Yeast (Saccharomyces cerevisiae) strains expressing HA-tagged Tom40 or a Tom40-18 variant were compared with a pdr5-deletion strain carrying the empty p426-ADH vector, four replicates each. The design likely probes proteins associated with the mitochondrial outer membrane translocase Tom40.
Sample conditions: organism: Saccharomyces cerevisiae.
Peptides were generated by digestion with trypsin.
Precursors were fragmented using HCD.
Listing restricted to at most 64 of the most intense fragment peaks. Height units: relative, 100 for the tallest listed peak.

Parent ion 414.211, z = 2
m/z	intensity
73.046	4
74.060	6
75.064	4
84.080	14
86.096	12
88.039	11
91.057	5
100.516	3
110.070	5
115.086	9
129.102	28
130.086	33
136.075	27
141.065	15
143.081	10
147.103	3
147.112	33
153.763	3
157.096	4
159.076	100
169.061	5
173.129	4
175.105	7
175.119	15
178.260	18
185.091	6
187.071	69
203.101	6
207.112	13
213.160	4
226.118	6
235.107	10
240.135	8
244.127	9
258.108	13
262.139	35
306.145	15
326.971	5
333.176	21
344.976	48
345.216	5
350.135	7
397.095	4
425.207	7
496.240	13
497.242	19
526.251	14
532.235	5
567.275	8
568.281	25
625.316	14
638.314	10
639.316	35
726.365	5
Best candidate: TTVTYDK (prob. 99%)
Modifications: none
Monoisotopic mass: 826.4072 Da
Explained intensity: 30%
Cleavages seen: 5 of 6
Observed mass: 826.407 Da
Fragment assignments: 74.060 = a1, 84.080 = immonium K-NH3, 88.039 = immonium D, 129.102 = y1-H2O, 130.086 = y1-NH3, 136.075 = immonium Y, 147.112 = y1, 175.105 = a2, 185.091 = b2-H2O, 203.101 = b2, 244.127 = y2-H2O, 262.139 = y2, 526.251 = y4, 625.316 = y5, 726.365 = y6